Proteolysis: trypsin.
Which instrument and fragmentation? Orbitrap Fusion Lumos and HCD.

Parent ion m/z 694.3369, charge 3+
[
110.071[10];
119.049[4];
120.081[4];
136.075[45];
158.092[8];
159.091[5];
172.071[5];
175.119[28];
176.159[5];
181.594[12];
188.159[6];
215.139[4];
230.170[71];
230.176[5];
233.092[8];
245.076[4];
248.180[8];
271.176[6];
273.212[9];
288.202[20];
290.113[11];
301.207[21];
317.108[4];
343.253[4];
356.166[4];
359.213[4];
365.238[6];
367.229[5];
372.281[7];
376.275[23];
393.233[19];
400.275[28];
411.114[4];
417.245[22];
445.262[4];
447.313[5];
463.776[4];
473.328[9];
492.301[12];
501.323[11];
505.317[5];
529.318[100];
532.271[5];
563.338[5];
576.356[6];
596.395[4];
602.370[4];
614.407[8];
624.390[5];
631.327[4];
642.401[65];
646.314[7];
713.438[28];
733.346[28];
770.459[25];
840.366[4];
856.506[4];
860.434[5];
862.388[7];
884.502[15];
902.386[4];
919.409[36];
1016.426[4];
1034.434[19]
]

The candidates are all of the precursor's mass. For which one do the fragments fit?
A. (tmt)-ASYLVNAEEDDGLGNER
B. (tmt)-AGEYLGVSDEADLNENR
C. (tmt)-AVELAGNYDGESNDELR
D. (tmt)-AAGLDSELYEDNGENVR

C = (tmt)-AVELAGNYDGESNDELR. Compare the matched b and y ions: 2 for A, 3 for B, 16 for C and 2 for D.

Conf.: 0.99
What each peak is: 175.119 = y_1; 288.202 = y_2; 417.245 = y_3; 532.271 = y_4; 646.314 = y_5; 733.346 = y_6; 862.388 = y_7; 919.409 = y_8; 1034.434 = y_9; 301.207 = b_1; 400.275 = b_2; 529.318 = b_3; 642.401 = b_4; 713.438 = b_5; 770.459 = b_6; 884.502 = b_7; 158.092 = y_1-NH3; 271.176 = y_2-NH3; 902.386 = y_8-NH3; 1016.426 = y_9-H2O; 624.390 = b_4-H2O; 273.212 = a_1; 372.281 = a_2; 501.323 = a_3; 614.407 = a_4; 856.506 = a_7; 172.071 = int GN; 245.076 = int DE; 317.108 = int SND; 136.075 = Imm-Y; 230.170 = tag ion